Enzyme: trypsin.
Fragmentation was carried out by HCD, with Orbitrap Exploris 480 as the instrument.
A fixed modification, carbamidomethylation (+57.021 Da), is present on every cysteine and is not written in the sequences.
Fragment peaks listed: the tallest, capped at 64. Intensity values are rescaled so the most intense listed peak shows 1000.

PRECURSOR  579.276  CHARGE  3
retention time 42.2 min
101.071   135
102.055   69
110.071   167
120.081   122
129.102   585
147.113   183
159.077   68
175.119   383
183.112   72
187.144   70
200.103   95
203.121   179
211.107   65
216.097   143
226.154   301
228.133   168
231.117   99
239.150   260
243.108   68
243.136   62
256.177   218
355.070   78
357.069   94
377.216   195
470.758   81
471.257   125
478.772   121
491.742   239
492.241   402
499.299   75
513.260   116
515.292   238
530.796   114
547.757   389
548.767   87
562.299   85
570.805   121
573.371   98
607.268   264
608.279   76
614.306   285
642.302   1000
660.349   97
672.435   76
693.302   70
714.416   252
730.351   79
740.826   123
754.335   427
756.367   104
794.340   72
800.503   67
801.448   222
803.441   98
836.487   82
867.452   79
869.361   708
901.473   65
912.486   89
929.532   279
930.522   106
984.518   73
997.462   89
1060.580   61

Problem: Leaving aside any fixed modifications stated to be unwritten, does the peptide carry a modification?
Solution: None.

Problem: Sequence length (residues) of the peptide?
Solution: Peptide length = 14 residues.

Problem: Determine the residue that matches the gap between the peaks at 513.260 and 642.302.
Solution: Gap 129.042: glutamate (E), residue mass 129.043.

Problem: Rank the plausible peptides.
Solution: {"VRPCEPKDFDDTTR": "99%"}

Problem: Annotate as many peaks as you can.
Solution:
ion	m/z
imm. E	102.055
b2-NH3^2	120.081
y1	175.119
int PK	226.154
b2-NH3	239.150
b2	256.177
y3	377.216
b8^2	491.742
y4	492.241
b4	513.260
y9^2	547.757
y5	607.268
a5	614.306
b5	642.302
y12^2	740.826
y6	754.335
b7	867.452
y7	869.361
y8	997.462